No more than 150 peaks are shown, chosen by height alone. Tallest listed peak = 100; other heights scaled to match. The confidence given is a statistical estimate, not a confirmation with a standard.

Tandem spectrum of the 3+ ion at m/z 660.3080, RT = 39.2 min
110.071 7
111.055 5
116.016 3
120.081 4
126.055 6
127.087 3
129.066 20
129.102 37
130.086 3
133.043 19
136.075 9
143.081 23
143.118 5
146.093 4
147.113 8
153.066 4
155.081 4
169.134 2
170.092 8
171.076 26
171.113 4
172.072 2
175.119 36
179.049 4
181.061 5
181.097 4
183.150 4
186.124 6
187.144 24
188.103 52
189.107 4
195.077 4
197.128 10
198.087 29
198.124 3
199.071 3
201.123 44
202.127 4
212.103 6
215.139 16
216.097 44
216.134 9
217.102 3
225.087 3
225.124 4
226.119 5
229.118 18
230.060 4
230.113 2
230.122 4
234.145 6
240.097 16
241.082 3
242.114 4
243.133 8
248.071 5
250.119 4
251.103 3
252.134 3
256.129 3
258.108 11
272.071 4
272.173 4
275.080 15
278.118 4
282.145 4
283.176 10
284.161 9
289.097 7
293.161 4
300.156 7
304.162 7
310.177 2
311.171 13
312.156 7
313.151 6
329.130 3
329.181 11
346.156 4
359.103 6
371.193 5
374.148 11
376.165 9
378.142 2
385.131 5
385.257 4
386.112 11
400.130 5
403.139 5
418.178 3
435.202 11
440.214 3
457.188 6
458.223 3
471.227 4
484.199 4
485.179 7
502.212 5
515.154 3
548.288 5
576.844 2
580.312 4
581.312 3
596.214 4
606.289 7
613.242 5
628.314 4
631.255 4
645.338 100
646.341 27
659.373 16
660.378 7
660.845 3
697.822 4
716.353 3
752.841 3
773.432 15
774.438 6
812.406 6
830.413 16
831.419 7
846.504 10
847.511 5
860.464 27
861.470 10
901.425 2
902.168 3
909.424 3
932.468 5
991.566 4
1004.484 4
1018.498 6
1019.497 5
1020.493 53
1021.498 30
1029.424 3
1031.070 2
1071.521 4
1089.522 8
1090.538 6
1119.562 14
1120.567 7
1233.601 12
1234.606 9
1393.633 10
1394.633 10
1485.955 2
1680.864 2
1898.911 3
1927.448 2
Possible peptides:
* NTLEQC(cam)NVC(cam)SKPIMER, probability 0.99
Mods: carbamidomethylation on C6 and carbamidomethylation on C9
Molecular formula: C79H135N25O28S3
Theoretical neutral mass: 1977.9071 Da
Matched intensity: 45%
Cleavages seen: 14 of 15
From protein: Lipoma-preferred partner (LPP, Q93052)
Position in protein: 471-486
Species: Homo sapiens
Observed mass: 1977.902 Da
Ion assignments: y1 (175.119), y2 (304.162), y3 (435.202), y4 (548.288), y5 (645.338), y6 (773.432), y7 (860.464), y8 (1020.493), y9 (1119.562), y10 (1233.601), y11 (1393.633), b2 (216.097), b3 (329.181), b4 (458.223), y3-NH3 (418.178), y5-NH3 (628.314), y12-NH3²⁺ (752.841), b2-H2O (198.087), b2-NH3 (199.071), b3-H2O (311.171), b3-NH3 (312.156), b4-H2O (440.214), a2 (188.103), internal-LEQ (371.193), internal-C(cam)NV (374.148), internal-C(cam)SK (376.165), internal-QC(cam)N (403.139), internal-PIME (471.227), imm(C(cam)) (133.043), a2 isotope (189.107), b2 isotope (217.102), y5 isotope (646.341), y6 isotope (774.438), y7 isotope (861.470), y8 isotope (1021.498), y9 isotope (1120.567), y10 isotope (1234.606), y11 isotope (1394.633)

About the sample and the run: Organism(s): Homo sapiens. Experimental condition: clinical group: histologically normal; time: adult; material: rectum; extract: basic reversed-phase peptide fractionation; method: basic reversed-phase fractionation, LTQ Orbitrap Elite; fraction: 24. Fragmentation by HCD.